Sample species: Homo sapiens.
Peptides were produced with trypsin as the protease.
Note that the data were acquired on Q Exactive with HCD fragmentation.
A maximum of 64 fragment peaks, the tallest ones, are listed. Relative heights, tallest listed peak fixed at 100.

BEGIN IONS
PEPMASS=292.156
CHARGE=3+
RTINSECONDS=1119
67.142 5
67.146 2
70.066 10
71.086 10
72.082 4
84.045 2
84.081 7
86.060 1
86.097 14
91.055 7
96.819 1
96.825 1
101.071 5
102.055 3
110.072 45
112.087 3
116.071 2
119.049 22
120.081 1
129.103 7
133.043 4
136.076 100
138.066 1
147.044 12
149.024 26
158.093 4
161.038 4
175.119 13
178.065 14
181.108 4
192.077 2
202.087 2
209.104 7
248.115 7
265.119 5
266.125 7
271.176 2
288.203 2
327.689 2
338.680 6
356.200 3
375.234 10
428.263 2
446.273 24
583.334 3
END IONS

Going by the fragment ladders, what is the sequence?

A precursor at m/z 292.156 with charge 3+ means a neutral mass of 873.446 Da.

y series, read from the C-terminus, starting from water plus a proton (19.018):
y1 175.119: +156.101 = R
y2 288.203: +113.084 = L/I
y3 375.234: +87.031 = S
y4 446.273: +71.039 = A
y5 583.334: +137.061 = H
The whole peptide (MH+) lies 291.12 above the last y ion, matching a gap, perhaps Q + Y

These steps get as far as [291.12 Da]HASLR, leaving the gaps open. Read L as L or I.

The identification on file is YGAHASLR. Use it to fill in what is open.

YGA weighs 291.122, for the gap of 291.12.
Calculated mass 873.446 Da; observed 873.446 Da.

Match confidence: near certain
Assignments:
y1 175.119
y2 288.203
y3 375.234
y4 446.273
y5 583.334
y6(2+) 327.689
y7(2+) 356.200
y1-NH3 158.093
y2-NH3 271.176
y4-H2O 428.263
int(AH-CO) 181.108
int(AH) 209.104
int(GAH) 266.125
Imm-L/I 86.097
Imm-H 110.072
Imm-R-NH3 112.087
Imm-Y 136.076